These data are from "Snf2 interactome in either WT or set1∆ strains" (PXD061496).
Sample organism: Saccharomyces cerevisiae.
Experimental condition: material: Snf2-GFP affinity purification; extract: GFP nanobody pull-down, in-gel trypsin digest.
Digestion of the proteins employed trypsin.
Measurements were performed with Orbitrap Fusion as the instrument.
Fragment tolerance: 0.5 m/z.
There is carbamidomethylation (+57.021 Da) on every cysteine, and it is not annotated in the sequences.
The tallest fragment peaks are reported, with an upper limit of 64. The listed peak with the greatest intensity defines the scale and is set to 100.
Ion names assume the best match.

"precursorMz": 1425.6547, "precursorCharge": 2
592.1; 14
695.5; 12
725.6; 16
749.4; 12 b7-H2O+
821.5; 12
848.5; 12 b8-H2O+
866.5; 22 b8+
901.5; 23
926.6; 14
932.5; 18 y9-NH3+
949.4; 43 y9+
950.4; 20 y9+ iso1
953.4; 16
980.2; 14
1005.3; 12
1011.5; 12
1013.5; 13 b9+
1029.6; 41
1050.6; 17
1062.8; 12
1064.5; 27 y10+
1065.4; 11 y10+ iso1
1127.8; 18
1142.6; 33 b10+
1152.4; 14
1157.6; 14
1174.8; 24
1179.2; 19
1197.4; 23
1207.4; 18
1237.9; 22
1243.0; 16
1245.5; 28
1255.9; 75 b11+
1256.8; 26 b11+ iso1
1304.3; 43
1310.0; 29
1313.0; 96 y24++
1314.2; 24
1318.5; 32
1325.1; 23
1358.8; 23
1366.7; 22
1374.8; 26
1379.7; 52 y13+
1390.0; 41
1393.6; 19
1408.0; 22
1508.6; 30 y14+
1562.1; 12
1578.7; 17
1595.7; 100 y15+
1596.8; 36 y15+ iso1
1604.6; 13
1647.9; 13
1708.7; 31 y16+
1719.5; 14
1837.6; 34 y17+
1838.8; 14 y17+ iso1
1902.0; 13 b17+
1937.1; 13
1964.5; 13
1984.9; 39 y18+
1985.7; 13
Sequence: ILPLSNEVFEISENNSDSNSNNN[+0.9840]GNK (50%); or ILPLSNEVFEISENNSDSNSNN[+0.9840]NGNK (10%); or ILPLSNEVFEISENNSDSNSN[+0.9840]NNGNK (10%); or ILPLSNEVFEISENNSDSNSNNNGN[+0.9840]K (10%)
Too few site-determining ions to place the modification firmly.